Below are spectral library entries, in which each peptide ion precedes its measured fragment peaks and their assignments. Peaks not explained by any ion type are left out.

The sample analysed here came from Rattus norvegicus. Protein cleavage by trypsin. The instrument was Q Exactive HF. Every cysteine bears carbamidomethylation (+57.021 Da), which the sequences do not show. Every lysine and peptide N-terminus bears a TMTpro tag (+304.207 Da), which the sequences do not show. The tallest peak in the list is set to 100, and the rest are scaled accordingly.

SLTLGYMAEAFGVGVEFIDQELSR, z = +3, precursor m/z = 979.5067
120.08	10	imm F
136.08	31	imm Y
157.10	2	internal-GV
175.12	5	y1
201.09	9	internal-AE
203.08	3	internal-MA
262.15	5	y2
272.12	3	internal-AEA
276.13	2	internal-AFG
286.14	2	internal-GVE
305.21	2	intact tag
332.13	7	internal-MAE
375.23	3	y3
392.25	2	b1
504.28	4	y4
505.33	4	b2
588.37	3	b3-H2O
606.38	9	b3
615.31	3	y5-NH3
632.34	19	y5
701.45	3	b4-H2O
719.46	16	b4
747.36	14	y6
758.47	2	b5-H2O
776.48	67	b5
860.45	9	y7
911.55	11	a6
921.54	3	b6-H2O
939.55	100	b6
1007.52	22	y8
1070.59	53	b7
1118.55	4	y9-H2O
1123.61	2	b8-H2O
1136.56	29	y9
1141.63	38	b8
1235.63	13	y10
1252.66	2	b9-H2O
1270.67	27	b9
1274.64	2	y11-H2O
1292.65	63	y11
1341.71	18	b10
1391.72	8	y12
1448.74	29	y13
1488.77	2	b11
1545.80	3	b12
1595.81	13	y14
1666.84	5	y15
1795.89	2	y16
Confidence: near certain

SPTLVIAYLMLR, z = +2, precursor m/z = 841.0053
136.08	4	imm Y
175.12	7	y1
271.18	1	y2-NH3
305.21	3	intact tag
364.25	4	a1
402.22	1	y3-NH3
411.26	2	internal-PTLV
419.24	1	y3
532.33	1	y4
590.35	2	b3
595.38	1	internal-PTLVIA
695.39	2	y5
703.43	5	b4
766.43	3	y6
802.50	12	b5
879.51	4	y7
915.58	8	b6
978.58	4	y8
986.62	10	b7
1091.66	3	y9
1149.69	3	b8
1192.71	2	y10
1262.77	2	b9
1289.77	32	y11
1681.00	100	parent
Confidence: near certain